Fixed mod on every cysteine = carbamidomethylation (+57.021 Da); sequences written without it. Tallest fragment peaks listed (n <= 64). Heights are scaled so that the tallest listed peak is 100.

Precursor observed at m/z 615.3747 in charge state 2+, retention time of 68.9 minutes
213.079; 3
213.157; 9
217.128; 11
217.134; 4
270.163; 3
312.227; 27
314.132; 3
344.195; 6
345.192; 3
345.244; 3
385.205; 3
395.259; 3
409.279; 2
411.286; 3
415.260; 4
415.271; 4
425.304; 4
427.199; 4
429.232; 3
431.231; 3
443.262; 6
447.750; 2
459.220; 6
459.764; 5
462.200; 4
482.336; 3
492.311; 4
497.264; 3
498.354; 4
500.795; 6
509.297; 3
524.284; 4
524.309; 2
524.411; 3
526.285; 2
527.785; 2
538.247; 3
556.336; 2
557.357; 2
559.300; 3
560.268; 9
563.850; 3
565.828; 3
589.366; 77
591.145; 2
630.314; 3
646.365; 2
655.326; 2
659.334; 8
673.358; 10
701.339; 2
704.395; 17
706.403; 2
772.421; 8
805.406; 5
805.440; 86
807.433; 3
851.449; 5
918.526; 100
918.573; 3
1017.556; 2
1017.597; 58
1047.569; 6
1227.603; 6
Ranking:
#1 VLVITDPFVVK - 99%
PTMs: none
Chemical formula: C60H100N12O15
Monoisotopic mass: 1228.7431 Da
Precursor mass error: -6.7 ppm
Intensity explained: 71%
Precursor neutral mass: 1228.735 Da
Order taken from the database: V1-L2, V9-K11
Peak assignments: b_2 (213.16); b_3 (312.23); TDP internal (314.13); y_6-NH3²⁺ (344.20); y_3 (345.24); b_4 (425.30); VITD internal (429.23); PFVV internal (443.26); DPFV internal (459.22); y_8²⁺ (459.76); y_4 (492.31); y_9-NH3²⁺ (500.80); y_9²⁺ (509.30); y_5 (589.37); y_6 (704.40); y_7 (805.44); y_8 (918.53); y_9 (1017.60)

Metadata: The peptides result from digestion with trypsin.